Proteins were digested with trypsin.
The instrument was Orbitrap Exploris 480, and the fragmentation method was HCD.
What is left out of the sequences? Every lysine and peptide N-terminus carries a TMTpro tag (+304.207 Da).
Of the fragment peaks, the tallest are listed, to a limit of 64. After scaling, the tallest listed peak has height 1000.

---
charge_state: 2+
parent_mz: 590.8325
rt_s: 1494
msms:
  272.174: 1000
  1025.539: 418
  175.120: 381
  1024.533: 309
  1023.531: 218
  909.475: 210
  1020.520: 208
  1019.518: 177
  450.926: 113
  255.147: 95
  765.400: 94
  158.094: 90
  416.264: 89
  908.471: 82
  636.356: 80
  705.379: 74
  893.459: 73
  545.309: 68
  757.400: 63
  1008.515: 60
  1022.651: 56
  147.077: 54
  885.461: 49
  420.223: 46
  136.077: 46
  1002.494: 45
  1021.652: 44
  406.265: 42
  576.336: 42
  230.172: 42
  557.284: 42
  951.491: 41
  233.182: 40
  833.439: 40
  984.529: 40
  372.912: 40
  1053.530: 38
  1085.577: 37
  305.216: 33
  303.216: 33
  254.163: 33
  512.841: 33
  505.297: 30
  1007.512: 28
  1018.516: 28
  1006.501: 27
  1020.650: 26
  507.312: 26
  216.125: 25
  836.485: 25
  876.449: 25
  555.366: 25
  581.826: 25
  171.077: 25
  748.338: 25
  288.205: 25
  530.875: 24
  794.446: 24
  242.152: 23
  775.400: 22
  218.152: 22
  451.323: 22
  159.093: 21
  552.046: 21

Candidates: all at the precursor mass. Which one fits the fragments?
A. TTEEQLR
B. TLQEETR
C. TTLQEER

Answer: A
Ion matches (b and y): 10 for A, 3 for B and 4 for C.

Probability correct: 99%
Identified fragments: 175.120 = y1, 288.205 = y2, 416.264 = y3, 545.309 = y4, 775.400 = y6, 406.265 = b1, 507.312 = b2, 636.356 = b3, 765.400 = b4, 893.459 = b5, 158.094 = y1-NH3, 581.826 = precursor-H2O^2, 305.216 = whole tag